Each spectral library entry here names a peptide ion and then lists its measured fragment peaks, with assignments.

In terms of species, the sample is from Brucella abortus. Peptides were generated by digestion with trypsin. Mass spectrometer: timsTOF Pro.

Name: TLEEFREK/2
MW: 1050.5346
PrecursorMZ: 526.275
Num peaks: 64
219.088 19
233.130 44
245.602 15
258.144 29 y2-H2O
260.097 17
261.127 20
276.155 97 y2
287.148 23
302.134 14
329.173 14
331.164 14
331.617 21
344.181 32 b3
355.150 15
371.191 41
372.176 22 internal LEE
399.186 14
419.707 44
426.215 16
426.238 14
432.252 55 y3
438.218 14
438.729 74
442.240 18
451.229 85
458.248 15
463.181 21
470.224 51
482.746 36
487.239 21
488.232 23
490.744 16
517.230 14
517.268 145 parent-H2O^2
530.276 14
534.267 23
560.240 20
562.266 68 internal EEFR
579.327 290 y4
580.276 42
616.330 460
631.268 14
631.308 24
684.295 13
690.353 28 y5-H2O
691.303 55
708.139 15
708.325 14
708.371 349 y5
709.310 75
774.380 14
779.388 130
802.368 26
819.397 261 y6-H2O
820.373 54 y6-NH3
837.378 54
837.409 999 y6
841.435 14
876.444 106
877.425 15
905.434 44 b7
950.492 122
950.496 190 y7
1051.545 678 parent
Certainty: 99%